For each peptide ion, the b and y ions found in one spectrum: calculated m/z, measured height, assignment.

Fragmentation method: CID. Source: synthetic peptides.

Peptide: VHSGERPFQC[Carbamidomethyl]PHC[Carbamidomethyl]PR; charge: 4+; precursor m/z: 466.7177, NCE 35
162.5870 1 b3++
175.1190 1 y1
190.4253 1 y4+++
191.0977 1 b4++
216.6048 1 y3++
237.1346 11 b2
255.1330 1 b7+++
255.6190 1 b5++
272.1717 2 y2
276.1198 1 y6+++
285.1343 1 y4++
304.1559 1 b8+++
318.8059 1 y7+++
324.1666 2 b3
333.6606 3 y5++
333.6695 3 b6++
346.8420 1 b9+++
367.8287 1 y8+++
381.1881 1 b4
382.1959 1 b7++
400.1797 2 y9+++
400.1856 2 b10+++
432.2024 4 y3
432.5365 4 b11+++
452.2134 4 y10+++
455.7301 2 b8++
477.7053 1 y7++
478.2228 1 b12+++
495.2276 1 y11+++
510.2307 1 b5
514.2347 13 y12+++
519.7594 1 b9++
531.5663 1 b13+++
543.2454 100 y13+++
551.2395 1 y8++
569.2613 2 y4
588.9317 10 y14+++
599.7659 4 y9++
599.7747 4 b10++
648.3011 1 b11++
666.3140 2 y5
666.3318 2 b6
677.8164 1 y10++
716.8306 1 b12++
742.3377 1 y11++
763.3846 1 b7
770.8484 1 y12++
814.3644 1 y13++
826.3447 1 y6
845.3723 1 b14++
954.4033 1 y7

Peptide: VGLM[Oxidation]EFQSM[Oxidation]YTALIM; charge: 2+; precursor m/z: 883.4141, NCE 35
263.1424 17 y2
376.2264 12 y3
417.2166 3 b4
447.2636 8 y4
546.2592 56 b5
548.3112 5 y5
693.3276 33 b6
711.3746 13 y6
821.3862 62 b7
858.4100 7 y7
908.4182 2 b8
945.4420 20 y8
1055.4536 25 b9
1073.5006 9 y9
1218.5170 12 b10
1220.5690 24 y10
1319.5647 7 b11
1349.6116 4 y11
1390.6018 42 b12
1496.6470 3 y12
1503.6858 100 b13

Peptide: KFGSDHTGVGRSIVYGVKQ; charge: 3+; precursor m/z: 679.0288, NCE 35
216.1343 1 y4++
268.1292 1 b5++
275.1714 4 y2
276.1707 2 b2
333.1921 1 b3
374.2398 1 y3
403.7422 1 y7++
420.2242 1 b4
431.2613 2 y4
447.2582 1 y8++
465.2274 1 b9++
493.7382 1 b10++
525.3087 1 y9++
535.2511 9 b5
553.8195 2 y10++
571.7887 2 b11++
594.3246 4 y5
603.3537 2 y11++
615.3047 4 b12++
631.8644 3 y12++
671.8467 4 b13++
672.3100 5 b6
682.3882 2 y13++
693.3930 3 y6
721.3810 13 b14++
750.9177 28 y14++
773.3577 2 b7
802.9126 13 b15++
806.4771 1 y7
808.4312 4 y15++
830.3792 1 b8
831.4233 21 b16++
851.9472 3 y16++
880.9576 100 b17++
893.5091 1 y8
929.4476 1 b9
945.0051 86 b18++
953.9921 72 y18++
986.4690 1 b10
1049.6102 1 y9
1106.6317 1 y10
1142.5702 1 b11
1205.7001 1 y11
1229.6022 1 b12
1262.7216 1 y12
1342.6863 1 b13
1363.7692 1 y13
1441.7546 1 b14
1604.8180 1 b15
1661.8395 1 b16

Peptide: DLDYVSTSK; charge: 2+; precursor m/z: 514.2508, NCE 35
147.1128 1 y1
229.1183 28 b2
234.1448 3 y2
261.1501 3 y5++
335.1925 7 y3
344.1452 23 b3
400.1953 3 y7++
422.2245 34 y4
456.7373 6 y8++
507.2086 14 b4
521.2930 27 y5
606.2770 20 b5
684.3563 29 y6
693.3090 6 b6
794.3567 2 b7
799.3832 100 y7
881.3887 5 b8
912.4673 1 y8

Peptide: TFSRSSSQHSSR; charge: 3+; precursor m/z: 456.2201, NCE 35
175.0951 4 y3++
175.1190 4 y1
243.6246 9 y4++
249.1234 4 b2
262.1510 3 y2
290.1479 1 b5++
333.6639 5 b6++
349.1830 21 y3
377.1799 8 b7++
438.2019 100 y8++
441.2092 32 b8++
486.2419 28 y4
492.2565 1 b4
509.7387 5 b9++
553.2547 11 b10++
559.7685 49 y10++
579.2885 2 b5
596.7707 1 b11++
614.3005 1 y5
633.3027 6 y11++
666.3206 8 b6
701.3325 2 y6
753.3526 2 b7
881.4112 5 b8